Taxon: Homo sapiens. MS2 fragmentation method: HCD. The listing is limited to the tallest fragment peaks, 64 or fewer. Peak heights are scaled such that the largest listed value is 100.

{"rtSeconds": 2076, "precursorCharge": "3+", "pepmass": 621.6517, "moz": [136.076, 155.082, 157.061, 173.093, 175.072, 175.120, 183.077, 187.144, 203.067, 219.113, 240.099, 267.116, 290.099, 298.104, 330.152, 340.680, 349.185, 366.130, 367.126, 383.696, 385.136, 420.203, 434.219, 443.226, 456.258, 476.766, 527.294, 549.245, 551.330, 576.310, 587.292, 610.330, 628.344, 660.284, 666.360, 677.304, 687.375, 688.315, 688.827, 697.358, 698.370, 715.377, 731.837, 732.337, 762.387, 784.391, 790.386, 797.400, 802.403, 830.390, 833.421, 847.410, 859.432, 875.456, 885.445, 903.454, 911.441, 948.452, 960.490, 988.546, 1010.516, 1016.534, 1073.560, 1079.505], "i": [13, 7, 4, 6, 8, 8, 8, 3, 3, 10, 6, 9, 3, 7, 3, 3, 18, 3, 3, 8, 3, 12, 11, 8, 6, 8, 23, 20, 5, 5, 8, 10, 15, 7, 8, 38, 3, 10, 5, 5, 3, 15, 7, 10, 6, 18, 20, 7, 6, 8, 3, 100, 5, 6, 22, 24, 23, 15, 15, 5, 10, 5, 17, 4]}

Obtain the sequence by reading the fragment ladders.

The neutral mass calculated from the precursor m/z 621.6517 and charge 3+ is 1861.933 Da.

From the C-terminus, the y series, with water plus one proton (19.018) as its origin:
y1 175.120: +156.102 = R
y3 420.203: +245.083 = a mass that would fit M + N
y4 549.245: +129.042 = E
y5 677.304: +128.059 = Q
y6 790.386: +113.082 = L/I
y7 847.410: +57.024 = G
y8 960.490: +113.080 = L/I
The gap from the last y ion to the whole peptide (MH+) is 902.45, which corresponds to residues left unassigned

Series: b; read from: N-terminus; start: a proton (1.007):
b? 456.258: +455.251 = residues left unassigned
b? 527.294: +71.036 = A
b? 628.344: +101.050 = T
b? 715.377: +87.033 = S
b? 802.403: +87.026 = S
b? 903.454: +101.051 = T
b? 1016.534: +113.080 = L/I
b? 1073.560: +57.026 = G

These steps get as far as (455.251 Da)ATSSTLGLQE(245.083 Da)R, leaving the gaps open. I and L are not distinguished.

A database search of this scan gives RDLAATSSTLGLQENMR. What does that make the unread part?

Gap 455.251 -> RDLA (455.249)
Gap 245.083 -> NM (245.083)
Whole peptide: calculated 1861.932 Da, measured 1861.933.

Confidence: 99%
Peak annotations:
mz,ion
155.082,AT-H2O internal
157.061,SS-H2O internal
173.093,AT internal
175.072,SS internal
175.120,y1
330.152,y5-H2O++
349.185,b7-H2O++
420.203,y3
443.226,b9-H2O++
456.258,b4
527.294,b5
549.245,y4
610.330,b6-H2O
628.344,b6
660.284,y5-NH3
677.304,y5
687.375,a7
697.358,b7-H2O
715.377,b7
784.391,b8-H2O
790.386,y6
802.403,b8
830.390,y7-NH3
847.410,y7
875.456,a9
885.445,b9-H2O
903.454,b9
960.490,y8
988.546,a10
1016.534,b10
1073.560,b11